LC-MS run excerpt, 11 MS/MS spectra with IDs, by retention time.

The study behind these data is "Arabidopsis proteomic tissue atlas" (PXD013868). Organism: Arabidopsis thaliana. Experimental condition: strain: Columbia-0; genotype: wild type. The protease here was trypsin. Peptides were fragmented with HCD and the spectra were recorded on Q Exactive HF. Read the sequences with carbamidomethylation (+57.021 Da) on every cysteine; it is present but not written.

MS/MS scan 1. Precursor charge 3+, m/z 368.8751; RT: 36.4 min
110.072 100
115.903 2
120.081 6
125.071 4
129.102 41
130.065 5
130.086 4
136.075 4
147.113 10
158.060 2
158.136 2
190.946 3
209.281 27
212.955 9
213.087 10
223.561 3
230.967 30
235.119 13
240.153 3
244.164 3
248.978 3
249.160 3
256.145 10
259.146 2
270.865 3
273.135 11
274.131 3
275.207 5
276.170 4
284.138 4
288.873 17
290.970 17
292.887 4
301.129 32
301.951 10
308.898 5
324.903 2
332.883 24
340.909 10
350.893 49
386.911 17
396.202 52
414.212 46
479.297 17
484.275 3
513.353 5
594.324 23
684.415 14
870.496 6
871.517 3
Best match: HPWGNLRPK (high, 90%)
Fragment assignments: 147.113: y1+; 244.164: y2+; 513.353: y4+; 684.415: y6+; 870.496: y7+; 484.275: y8++; 235.119: b2+; 129.102: y1-H2O+; 130.086: y1-NH3+; 110.072: Imm-H

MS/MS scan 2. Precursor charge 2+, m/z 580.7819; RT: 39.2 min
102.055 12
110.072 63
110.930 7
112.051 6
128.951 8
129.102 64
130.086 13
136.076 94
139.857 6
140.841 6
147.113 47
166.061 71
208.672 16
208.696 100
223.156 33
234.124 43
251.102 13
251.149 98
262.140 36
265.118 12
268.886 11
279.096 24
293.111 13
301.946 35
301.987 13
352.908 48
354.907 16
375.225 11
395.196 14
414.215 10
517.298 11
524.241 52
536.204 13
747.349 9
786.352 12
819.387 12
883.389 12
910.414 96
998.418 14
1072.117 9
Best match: IHYDDAAIDK (very high, 99%)
Fragment assignments: 147.113: y1+; 262.140: y2+; 375.225: y3+; 517.298: y5+; 747.349: y7+; 910.414: y8+; 524.241: y9++; 251.149: b2+; 414.215: b3+; 786.352: b7+; 129.102: y1-H2O+; 130.086: y1-NH3+; 223.156: a2+; 251.102: internal YD-CO; 279.096: internal YD; 110.072: Imm-H; 136.076: Imm-Y

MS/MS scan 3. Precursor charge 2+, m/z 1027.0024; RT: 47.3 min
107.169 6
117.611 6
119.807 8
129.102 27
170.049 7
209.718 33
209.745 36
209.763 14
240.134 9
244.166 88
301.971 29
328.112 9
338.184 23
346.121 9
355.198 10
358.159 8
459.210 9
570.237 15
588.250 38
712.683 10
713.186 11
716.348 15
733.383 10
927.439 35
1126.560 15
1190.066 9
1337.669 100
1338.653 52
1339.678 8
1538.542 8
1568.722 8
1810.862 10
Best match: LEDTEKPVDVPQEEAEPK (high, 90%)
Fragment assignments: 244.166: y2+; 927.439: y8+; 1337.669: y12+; 733.383: y13++; 1810.862: y16+; 358.159: b3+; 459.210: b4+; 588.250: b5+; 716.348: b6+; 1126.560: b10+; 129.102: y1-H2O+; 355.198: y3-H2O+; 570.237: b5-H2O+

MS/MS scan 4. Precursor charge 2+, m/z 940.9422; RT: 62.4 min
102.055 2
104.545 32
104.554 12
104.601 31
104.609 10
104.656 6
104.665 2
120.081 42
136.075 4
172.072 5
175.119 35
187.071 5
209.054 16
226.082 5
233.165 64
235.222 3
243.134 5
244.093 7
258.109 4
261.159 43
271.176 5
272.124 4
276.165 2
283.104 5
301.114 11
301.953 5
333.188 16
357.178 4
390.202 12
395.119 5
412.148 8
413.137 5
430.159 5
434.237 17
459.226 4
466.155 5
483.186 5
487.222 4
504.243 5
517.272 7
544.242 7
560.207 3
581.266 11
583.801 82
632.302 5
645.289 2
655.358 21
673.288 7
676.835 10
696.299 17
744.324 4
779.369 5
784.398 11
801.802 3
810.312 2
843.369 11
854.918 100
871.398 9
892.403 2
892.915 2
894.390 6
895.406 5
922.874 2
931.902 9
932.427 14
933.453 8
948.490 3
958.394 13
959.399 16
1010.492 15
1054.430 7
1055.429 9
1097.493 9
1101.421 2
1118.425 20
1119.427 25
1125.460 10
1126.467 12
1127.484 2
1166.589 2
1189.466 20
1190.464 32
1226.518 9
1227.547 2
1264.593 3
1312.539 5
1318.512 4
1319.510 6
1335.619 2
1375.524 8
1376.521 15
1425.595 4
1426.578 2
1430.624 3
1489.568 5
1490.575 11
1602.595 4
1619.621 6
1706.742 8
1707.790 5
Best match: GDVQEADRPEEGFYIR (very high, 99%)
Fragment assignments: 175.119: y1+; 655.358: y5+; 784.398: y6+; 1010.492: y8+; 1166.589: y9+; 583.801: y9++; 676.835: y11++; 854.918: y14++; 272.124: b3+; 871.398: b8+; 1097.493: b10+; 1226.518: b11+; 1430.624: b13+; 1706.742: b15+; 271.176: y2-NH3+; 434.237: y3-NH3+; 1264.593: y10-NH3+; 632.302: y10-H2O++; 1335.619: y11-NH3+; 932.427: p-NH3++; 357.178: internal VQE; 102.055: Imm-E; 120.081: Imm-F; 136.075: Imm-Y
Probably co-isolated: FLENGEACDFDM[Oxidation]TGTR (2+, m/z 939.89): 261.159: b2+; 276.165: y2+; 333.188: y3+; 390.202: b3+; 504.243: b4+; 696.299: y6+; 843.369: y7+; 958.394: y8+; 1118.425: y9+; 1189.466: y10+; 1318.512: y11+; 1375.524: y12+; 1489.568: y13+

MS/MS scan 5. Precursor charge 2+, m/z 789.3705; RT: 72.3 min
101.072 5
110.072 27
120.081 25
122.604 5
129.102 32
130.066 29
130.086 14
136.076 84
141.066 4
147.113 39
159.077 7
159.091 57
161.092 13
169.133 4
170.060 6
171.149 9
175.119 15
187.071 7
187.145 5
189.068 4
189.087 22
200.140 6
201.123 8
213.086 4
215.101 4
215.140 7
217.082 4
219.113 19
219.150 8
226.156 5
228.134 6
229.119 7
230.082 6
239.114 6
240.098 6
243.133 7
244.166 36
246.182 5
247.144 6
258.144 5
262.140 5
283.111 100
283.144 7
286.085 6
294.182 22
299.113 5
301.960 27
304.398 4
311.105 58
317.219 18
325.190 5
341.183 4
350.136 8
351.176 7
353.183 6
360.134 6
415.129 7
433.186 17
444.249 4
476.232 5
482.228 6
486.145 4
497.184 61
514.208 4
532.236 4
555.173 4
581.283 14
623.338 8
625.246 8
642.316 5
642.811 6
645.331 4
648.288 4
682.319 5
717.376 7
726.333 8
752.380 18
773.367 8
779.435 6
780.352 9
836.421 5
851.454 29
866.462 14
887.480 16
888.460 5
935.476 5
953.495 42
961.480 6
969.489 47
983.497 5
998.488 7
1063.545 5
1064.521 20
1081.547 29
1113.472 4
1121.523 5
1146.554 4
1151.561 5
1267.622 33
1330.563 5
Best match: M[Oxidation]YWQSSGEYLAVK (very high, 99%)
Fragment assignments: 147.113: y1+; 246.182: y2+; 317.219: y3+; 779.435: y7+; 866.462: y8+; 953.495: y9+; 1081.547: y10+; 1267.622: y11+; 311.105: b2+; 497.184: b3+; 625.246: b4+; 129.102: y1-H2O+; 130.086: y1-NH3+; 935.476: y9-H2O+; 1063.545: y10-H2O+; 1064.521: y10-NH3+; 433.186: b3-CH4SO+; 283.111: a2+; 780.352: p-H2O++; 159.077: internal GE-CO; 187.071: internal GE; 350.136: internal GEY; 101.072: Imm-Q; 136.076: Imm-Y; 159.091: Imm-W

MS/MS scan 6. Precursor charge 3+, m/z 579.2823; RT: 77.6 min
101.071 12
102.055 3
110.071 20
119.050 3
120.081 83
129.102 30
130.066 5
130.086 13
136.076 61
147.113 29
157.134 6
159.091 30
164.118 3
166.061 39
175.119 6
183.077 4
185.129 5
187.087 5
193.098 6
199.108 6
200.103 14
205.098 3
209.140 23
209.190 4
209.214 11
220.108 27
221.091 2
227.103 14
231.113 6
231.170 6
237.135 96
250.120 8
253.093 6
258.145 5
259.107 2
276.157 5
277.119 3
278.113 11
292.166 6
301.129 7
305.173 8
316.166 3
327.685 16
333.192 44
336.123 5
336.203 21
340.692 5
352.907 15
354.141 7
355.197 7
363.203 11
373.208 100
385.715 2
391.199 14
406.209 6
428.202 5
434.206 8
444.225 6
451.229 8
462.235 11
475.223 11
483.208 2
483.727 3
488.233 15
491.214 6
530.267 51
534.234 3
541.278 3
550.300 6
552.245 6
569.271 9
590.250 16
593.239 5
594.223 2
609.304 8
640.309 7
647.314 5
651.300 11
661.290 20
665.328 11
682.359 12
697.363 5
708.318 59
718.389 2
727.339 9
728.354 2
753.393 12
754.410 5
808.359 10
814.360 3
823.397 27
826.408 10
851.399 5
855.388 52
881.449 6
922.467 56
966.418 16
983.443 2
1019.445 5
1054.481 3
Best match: YKNYLAQFGYDPEK (very high, 99%)
Fragment assignments: 147.113: y1+; 276.157: y2+; 373.208: y3+; 488.233: y4+; 651.300: y5+; 708.318: y6+; 855.388: y7+; 428.202: y7++; 983.443: y8+; 1054.481: y9+; 292.166: b2+; 406.209: b3+; 569.271: b4+; 682.359: b5+; 753.393: b6+; 881.449: b7+; 129.102: y1-H2O+; 130.086: y1-NH3+; 258.145: y2-H2O+; 130.066: y2-NH3++; 355.197: y3-H2O+; 966.418: y8-NH3+; 552.245: b4-NH3+; 665.328: b5-NH3+; 541.278: a4+; 391.199: internal NYL; 101.071: Imm-Q; 102.055: Imm-E; 120.081: Imm-F; 136.076: Imm-Y
Probably co-isolated: VHVDVFEWK (2+, m/z 579.80): 237.135: b2+; 333.192: y2+; 336.203: b3+; 451.229: b4+; 462.235: y3+; 550.300: b5+; 609.304: y4+; 697.363: b6+; 823.397: y6+; 826.408: b7+; 922.467: y7+

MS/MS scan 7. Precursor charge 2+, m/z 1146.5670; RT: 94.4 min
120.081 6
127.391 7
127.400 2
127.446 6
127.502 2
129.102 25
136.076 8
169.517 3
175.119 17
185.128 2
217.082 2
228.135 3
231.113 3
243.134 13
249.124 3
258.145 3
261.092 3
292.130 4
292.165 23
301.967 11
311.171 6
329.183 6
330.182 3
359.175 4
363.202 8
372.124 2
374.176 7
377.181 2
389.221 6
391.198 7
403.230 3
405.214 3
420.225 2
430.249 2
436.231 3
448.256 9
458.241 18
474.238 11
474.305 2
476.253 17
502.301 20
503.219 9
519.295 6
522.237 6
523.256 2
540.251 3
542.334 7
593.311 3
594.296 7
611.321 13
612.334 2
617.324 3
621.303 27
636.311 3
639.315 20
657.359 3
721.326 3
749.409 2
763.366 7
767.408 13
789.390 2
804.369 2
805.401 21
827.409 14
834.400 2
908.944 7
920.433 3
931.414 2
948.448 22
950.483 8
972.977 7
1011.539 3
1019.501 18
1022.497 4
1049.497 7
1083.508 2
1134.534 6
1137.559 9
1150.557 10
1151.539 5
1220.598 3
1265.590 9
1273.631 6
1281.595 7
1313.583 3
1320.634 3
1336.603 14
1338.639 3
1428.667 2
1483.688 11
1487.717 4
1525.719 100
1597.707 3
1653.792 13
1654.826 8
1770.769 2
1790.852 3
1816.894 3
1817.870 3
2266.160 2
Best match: FTVGAYKPFFDVDTSDVVER (very high, 99%)
Fragment assignments: 175.119: y1+; 403.230: y3+; 502.301: y4+; 617.324: y5+; 805.401: y7+; 920.433: y8+; 1019.501: y9+; 1134.534: y10+; 1281.595: y11+; 1428.667: y12+; 1525.719: y13+; 763.366: y13++; 1653.792: y14+; 827.409: y14++; 1816.894: y15+; 908.944: y15++; 972.977: y17++; 1022.497: y18++; 249.124: b2+; 405.214: b4+; 476.253: b5+; 639.315: b6+; 767.408: b7+; 1011.539: b9+; 1273.631: b11+; 1487.717: b13+; 1790.852: b16+; 231.113: b2-H2O+; 330.182: b3-H2O+; 458.241: b5-H2O+; 621.303: b6-H2O+; 749.409: b7-H2O+; 448.256: a5+; 611.321: a6+; 1137.559: p-H2O++; 217.082: internal DT; 228.135: internal VGA; 258.145: internal TVG; 292.130: internal GAY; 292.165: internal YK; 329.183: internal TVGA; 363.202: internal AYK; 389.221: internal YKP; 391.198: internal VGAY; 420.225: internal GAYK; 120.081: Imm-F; 136.076: Imm-Y

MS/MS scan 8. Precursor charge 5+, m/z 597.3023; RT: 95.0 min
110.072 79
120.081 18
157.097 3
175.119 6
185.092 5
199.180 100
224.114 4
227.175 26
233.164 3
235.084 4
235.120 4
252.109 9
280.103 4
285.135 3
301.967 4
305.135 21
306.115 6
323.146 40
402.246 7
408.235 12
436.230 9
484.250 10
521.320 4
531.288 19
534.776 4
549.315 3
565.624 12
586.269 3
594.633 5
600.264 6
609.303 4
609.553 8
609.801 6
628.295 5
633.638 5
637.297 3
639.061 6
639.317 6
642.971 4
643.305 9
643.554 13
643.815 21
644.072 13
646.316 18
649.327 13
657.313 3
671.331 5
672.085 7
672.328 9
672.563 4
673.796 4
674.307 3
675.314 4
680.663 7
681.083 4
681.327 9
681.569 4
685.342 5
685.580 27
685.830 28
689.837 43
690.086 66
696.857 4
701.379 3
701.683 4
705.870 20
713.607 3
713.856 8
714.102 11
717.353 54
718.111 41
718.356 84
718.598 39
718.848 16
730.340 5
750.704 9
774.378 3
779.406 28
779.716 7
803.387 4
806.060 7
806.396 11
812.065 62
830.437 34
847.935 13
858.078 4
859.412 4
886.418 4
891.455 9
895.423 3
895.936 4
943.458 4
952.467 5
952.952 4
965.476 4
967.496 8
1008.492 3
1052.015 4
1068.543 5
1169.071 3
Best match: LLANHPSFSSFSHFLTQTHLADEINR (very high, 99%)
Fragment assignments: 175.119: y1+; 402.246: y3+; 531.288: y4+; 646.316: y5+; 717.353: y6+; 830.437: y7+; 1068.543: y9+; 534.776: y9++; 649.327: y11++; 705.870: y12++; 779.406: y13++; 847.935: y14++; 565.624: y14+++; 891.455: y15++; 594.633: y15+++; 1052.015: y18++; 701.683: y18+++; 750.704: y19+++; 812.065: y21+++; 227.175: b2+; 549.315: b5+; 967.496: b9+; 484.250: b9++; 1008.492: b18++; 718.356: b19+++; 199.180: a2+; 521.320: a5+; 157.097: internal PS-CO; 185.092: internal PS; 224.114: internal NH-CO; 235.120: internal HP; 252.109: internal NH; 285.135: internal HF; 323.146: internal ANH; 436.230: internal LANH; 110.072: Imm-H; 120.081: Imm-F

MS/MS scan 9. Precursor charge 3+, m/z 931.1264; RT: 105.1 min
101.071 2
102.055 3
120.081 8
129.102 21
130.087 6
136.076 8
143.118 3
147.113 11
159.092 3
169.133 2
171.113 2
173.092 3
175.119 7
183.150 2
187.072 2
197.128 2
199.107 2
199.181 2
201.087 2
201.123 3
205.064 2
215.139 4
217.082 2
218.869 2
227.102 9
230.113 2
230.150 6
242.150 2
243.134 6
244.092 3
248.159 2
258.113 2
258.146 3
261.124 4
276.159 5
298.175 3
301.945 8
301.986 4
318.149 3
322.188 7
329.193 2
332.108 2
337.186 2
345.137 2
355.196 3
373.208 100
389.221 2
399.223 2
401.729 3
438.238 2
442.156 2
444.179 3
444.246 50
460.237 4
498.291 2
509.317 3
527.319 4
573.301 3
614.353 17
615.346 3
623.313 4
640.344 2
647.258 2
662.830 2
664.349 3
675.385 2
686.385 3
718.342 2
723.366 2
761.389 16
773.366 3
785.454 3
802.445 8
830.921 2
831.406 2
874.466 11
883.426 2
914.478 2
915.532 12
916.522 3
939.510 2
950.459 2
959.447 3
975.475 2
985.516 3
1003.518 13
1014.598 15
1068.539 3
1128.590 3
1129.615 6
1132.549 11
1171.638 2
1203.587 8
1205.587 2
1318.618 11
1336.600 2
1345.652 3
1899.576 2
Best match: KTPSLFQLVDDTQDAEELM[Oxidation]GLAPEK (very high, 99%)
Fragment assignments: 147.113: y1+; 276.159: y2+; 373.208: y3+; 444.246: y4+; 614.353: y6+; 761.389: y7+; 874.466: y8+; 1003.518: y9+; 1132.549: y10+; 1203.587: y11+; 1318.618: y12+; 230.150: b2+; 527.319: b5+; 802.445: b7+; 401.729: b7++; 915.532: b8+; 1014.598: b9+; 1129.615: b10+; 959.447: b17++; 129.102: y1-H2O+; 130.087: y1-NH3+; 258.146: y2-H2O+; 355.196: y3-H2O+; 939.510: y9-CH4SO+; 985.516: y9-H2O+; 199.107: b4-NH3++; 509.317: b5-H2O+; 664.349: b12-H2O++; 950.459: b17-H2O++; 143.118: internal GL-CO; 171.113: internal GL; 173.092: internal AE-CO; 187.072: internal DA; 201.087: internal AE; 201.123: internal SL; 205.064: internal M[Oxidation]G; 215.139: internal EL-CO; 217.082: internal DT; 227.102: internal PE; 230.113: internal TQ; 242.150: internal QL; 243.134: internal EL; 244.092: internal QD; 298.175: internal PSL; 318.149: internal LM[Oxidation]G; 332.108: internal DDT; 389.221: internal LFQ; 399.223: internal TPSL; 573.301: internal PSLFQ; 686.385: internal PSLFQL; 101.071: Imm-Q; 102.055: Imm-E; 120.081: Imm-F

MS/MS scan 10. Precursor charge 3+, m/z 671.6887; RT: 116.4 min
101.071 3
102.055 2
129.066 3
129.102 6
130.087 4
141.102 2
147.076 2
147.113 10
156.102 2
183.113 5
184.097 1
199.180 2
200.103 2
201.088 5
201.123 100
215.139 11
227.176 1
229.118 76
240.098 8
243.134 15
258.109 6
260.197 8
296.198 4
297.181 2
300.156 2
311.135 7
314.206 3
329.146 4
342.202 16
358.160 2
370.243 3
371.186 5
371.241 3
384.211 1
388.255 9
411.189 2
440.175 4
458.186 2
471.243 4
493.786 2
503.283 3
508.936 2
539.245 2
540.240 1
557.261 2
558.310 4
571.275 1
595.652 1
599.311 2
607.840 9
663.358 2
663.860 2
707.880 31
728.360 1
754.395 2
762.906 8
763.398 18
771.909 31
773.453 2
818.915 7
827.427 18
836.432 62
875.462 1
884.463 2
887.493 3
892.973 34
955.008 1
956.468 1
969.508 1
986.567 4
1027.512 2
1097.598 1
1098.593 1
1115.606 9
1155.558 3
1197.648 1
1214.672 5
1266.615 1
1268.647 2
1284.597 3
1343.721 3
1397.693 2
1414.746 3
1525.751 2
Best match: DLIEQAEVEVDRLDQLK (very high, 99%)
Fragment assignments: 147.113: y1+; 260.197: y2+; 388.255: y3+; 503.283: y4+; 887.493: y7+; 986.567: y8+; 493.786: y8++; 1115.606: y9+; 558.310: y9++; 1214.672: y10+; 607.840: y10++; 1343.721: y11+; 1414.746: y12+; 707.880: y12++; 771.909: y13++; 836.432: y14++; 892.973: y15++; 595.652: y15+++; 229.118: b2+; 342.202: b3+; 471.243: b4+; 1397.693: b12+; 129.102: y1-H2O+; 130.087: y1-NH3+; 370.243: y3-H2O+; 1097.598: y9-H2O+; 1197.648: y10-NH3+; 663.358: y11-H2O++; 762.906: y13-H2O++; 763.398: y13-NH3++; 827.427: y14-H2O++; 884.463: y15-NH3++; 201.123: a2+; 314.206: a3+; 199.180: internal LI-CO; 200.103: internal QA; 201.088: internal AE; 215.139: internal IE-CO; 227.176: internal LI; 240.098: internal EQ-H2O; 243.134: internal IE; 258.109: internal EQ; 300.156: internal AEV; 311.135: internal EQA-H2O; 329.146: internal EQA; 358.160: internal EVE; 458.186: internal EQAE; 101.071: Imm-Q; 102.055: Imm-E; 663.860: y11-H2O++ 13C; 1098.593: y9-H2O+ 13C

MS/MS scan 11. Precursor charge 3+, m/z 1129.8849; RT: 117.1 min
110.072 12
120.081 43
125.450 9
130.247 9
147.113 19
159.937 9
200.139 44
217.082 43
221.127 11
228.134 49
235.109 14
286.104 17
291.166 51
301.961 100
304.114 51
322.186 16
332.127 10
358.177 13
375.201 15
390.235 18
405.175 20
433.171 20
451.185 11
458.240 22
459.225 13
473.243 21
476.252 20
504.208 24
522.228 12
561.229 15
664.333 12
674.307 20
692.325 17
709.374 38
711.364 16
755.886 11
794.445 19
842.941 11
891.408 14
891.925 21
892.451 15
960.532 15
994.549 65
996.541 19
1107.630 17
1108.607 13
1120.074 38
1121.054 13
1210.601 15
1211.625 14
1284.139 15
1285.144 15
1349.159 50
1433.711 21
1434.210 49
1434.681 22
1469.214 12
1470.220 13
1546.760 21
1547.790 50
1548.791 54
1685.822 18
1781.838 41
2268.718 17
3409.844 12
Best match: TDSFAGLEFDNAERPECNNLLSIYQIVSGK (high, 90%)
Fragment assignments: 147.113: y1+; 291.166: y3+; 390.235: y4+; 794.445: y7+; 994.549: y9+; 1107.630: y10+; 1210.601: y21++; 1284.139: y22++; 1433.711: y25++; 1469.214: y26++; 217.082: b2+; 304.114: b3+; 451.185: b4+; 522.228: b5+; 692.325: b7+; 286.104: b3-H2O+; 433.171: b4-H2O+; 504.208: b5-H2O+; 561.229: b6-H2O+; 674.307: b7-H2O+; 664.333: a7+; 120.081: Imm-F; 1434.210: y25++ 13C